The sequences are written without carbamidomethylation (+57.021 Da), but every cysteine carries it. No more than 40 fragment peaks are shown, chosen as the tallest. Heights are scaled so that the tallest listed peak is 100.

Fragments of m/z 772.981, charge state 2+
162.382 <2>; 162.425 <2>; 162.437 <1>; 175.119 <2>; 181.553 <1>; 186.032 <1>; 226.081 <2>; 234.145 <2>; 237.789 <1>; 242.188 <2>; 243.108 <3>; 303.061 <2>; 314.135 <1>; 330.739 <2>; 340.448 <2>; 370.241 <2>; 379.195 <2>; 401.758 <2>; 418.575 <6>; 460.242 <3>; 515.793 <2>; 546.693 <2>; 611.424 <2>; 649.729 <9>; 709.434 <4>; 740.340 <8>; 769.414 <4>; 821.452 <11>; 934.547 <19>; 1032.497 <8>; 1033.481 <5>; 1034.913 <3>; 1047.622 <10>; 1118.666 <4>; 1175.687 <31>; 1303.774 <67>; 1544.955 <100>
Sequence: KLKGAILTTMLVTR (99%)
Calculated mass: 1543.9484 Da; Bonds covered: 7 of 13; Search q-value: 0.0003; From protein: calcium/calmodulin-dependent protein kinase (LOC113063851, A0A6P6M021); Location: 298-311; Order not fixed by the main ion series: K1-L2, T8-T13
Assignments: 175.119 (y1), 242.188 (b2), 515.793 (y9-NH3²⁺), 611.424 (b6), 821.452 (y7), 934.547 (y8), 1047.622 (y9), 1118.666 (y10), 1175.687 (y11), 1303.774 (y12), 1544.955 (precursor)

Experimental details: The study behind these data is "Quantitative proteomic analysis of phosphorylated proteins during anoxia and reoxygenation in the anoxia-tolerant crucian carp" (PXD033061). Taxonomy: Carassius carassius. Sample details: material: brain; extract: phosphopeptides (TiO2 enrichment). Enzyme: trypsin. Analysis was carried out on Q Exactive.